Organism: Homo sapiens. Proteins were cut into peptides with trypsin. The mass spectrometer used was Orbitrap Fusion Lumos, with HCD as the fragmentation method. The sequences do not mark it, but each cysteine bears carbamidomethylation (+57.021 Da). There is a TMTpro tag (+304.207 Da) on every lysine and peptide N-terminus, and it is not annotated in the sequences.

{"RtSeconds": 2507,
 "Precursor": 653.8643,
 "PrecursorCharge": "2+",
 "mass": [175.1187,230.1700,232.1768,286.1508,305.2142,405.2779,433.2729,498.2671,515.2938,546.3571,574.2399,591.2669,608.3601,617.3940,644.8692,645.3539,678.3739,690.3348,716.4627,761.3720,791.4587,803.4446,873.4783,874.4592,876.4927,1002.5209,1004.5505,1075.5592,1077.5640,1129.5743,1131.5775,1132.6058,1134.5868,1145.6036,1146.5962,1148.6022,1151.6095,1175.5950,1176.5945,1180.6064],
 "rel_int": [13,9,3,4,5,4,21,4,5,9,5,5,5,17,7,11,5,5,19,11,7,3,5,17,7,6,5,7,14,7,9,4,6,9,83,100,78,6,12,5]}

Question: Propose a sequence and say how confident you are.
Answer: QLAVCQQR (high, 99%)

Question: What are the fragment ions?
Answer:
m/z 175.12: y1
m/z 286.15: y2-NH3
m/z 305.21: cleaved tag
m/z 405.28: a1
m/z 433.27: b1
m/z 546.36: b2
m/z 574.24: y4-NH3
m/z 591.27: y4
m/z 617.39: b3
m/z 645.35: p-NH3++
m/z 690.33: y5
m/z 716.46: b4
m/z 761.37: y6
m/z 874.46: y7
m/z 876.49: b5
m/z 1004.55: b6
m/z 1132.61: b7

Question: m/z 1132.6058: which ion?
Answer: At m/z 1132.6058: b7, corresponding to the first 7 residues (QLAVCQQ), charge 1+.

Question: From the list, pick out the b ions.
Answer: b1, b2, b3, b4, b5, b6 and b7.

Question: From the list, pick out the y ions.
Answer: y1, y4, y5, y6 and y7.